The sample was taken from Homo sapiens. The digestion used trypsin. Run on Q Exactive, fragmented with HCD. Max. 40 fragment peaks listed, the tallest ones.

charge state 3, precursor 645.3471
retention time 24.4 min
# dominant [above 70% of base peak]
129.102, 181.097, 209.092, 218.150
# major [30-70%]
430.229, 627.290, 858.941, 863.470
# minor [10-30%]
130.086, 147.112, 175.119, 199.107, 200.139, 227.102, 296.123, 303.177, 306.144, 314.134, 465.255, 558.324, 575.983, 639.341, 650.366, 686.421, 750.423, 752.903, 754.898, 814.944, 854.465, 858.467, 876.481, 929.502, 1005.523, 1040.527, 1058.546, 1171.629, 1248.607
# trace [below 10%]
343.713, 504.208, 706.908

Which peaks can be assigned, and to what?
147.112 [y1] | 218.150 [y2] | 430.229 [y4] | 558.324 [y5] | 686.421 [y6] | 343.713 [y6(2+)] | 858.467 [y8] | 929.502 [y9] | 465.255 [y9(2+)] | 1058.546 [y10] | 1171.629 [y11] | 650.366 [y12(2+)] | 706.908 [y13(2+)] | 750.423 [y14(2+)] | 814.944 [y15(2+)] | 863.470 [y16(2+)] | 575.983 [y16(3+)] | 209.092 [b2] | 306.144 [b3] | 876.481 [b8] | 1005.523 [b9] | 1248.607 [b12] | 752.903 [b14(2+)] | 858.941 [b16(2+)] | 129.102 [y1-H2O] | 130.086 [y1-NH3] | 200.139 [y2-H2O] | 1040.527 [y10-H2O] | 854.465 [y16-H2O(2+)] | 504.208 [b5-H2O] | 181.097 [a2] | 639.341 [precursor-H2O(3+)] | 199.107 [int PE-CO] | 227.102 [int PE] | 296.123 [int PES-H2O] | 314.134 [int PES]

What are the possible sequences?
[-17.0265]-QPPESLKLEAGDKKPDAK
Confidence in the match: 99%
Other possibilities: n/a